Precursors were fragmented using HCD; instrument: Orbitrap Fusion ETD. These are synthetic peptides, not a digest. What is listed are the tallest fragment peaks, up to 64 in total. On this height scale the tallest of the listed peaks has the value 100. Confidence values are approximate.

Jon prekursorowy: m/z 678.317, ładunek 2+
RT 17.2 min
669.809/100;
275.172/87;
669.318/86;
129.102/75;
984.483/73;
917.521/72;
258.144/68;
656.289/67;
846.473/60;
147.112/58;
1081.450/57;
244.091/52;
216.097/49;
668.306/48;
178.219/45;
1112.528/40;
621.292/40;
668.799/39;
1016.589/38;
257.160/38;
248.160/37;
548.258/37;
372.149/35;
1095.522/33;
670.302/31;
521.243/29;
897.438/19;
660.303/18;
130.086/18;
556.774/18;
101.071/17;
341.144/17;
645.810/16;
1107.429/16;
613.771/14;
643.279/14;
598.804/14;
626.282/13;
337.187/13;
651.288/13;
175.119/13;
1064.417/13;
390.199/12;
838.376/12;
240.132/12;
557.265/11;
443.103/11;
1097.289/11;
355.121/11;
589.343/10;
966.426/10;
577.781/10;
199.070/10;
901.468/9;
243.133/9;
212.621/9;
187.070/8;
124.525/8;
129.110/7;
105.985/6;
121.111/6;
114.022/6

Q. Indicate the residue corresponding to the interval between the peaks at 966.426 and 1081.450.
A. The interval measures 115.024 and matches aspartate (D), residue mass 115.027.

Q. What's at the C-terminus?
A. The residue is lysine (K).

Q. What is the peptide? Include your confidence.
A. NEQSTKFMDQK 0.99

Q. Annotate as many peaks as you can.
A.
y1: 147.11
y2: 275.17
y3: 390.20
y4: 521.24
y5: 668.31
y7: 897.44
y8: 984.48
y9: 1112.53
y9++: 556.77
y10++: 621.29
b2: 244.09
b3: 372.15
b8: 966.43
b9: 1081.45
y1-H2O: 129.10
y1-NH3: 130.09
y2-H2O: 257.16
y2-NH3: 258.14
y5-NH3: 651.29
y9-NH3: 1095.52
y9-NH3++: 548.26
b3-NH3: 355.12
b6-H2O: 670.30
b9-NH3: 1064.42
a2: 216.10
parent-H2O++: 669.32
parent-NH3++: 669.81
imm Q: 101.07

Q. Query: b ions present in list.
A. b2, b3, b8 and b9.

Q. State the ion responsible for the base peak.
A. m/z 669.809 = parent-NH3++; the whole peptide after loss of ammonia.

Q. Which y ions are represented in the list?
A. y1, y2, y3, y4, y5, y7, y8, y9 and y10.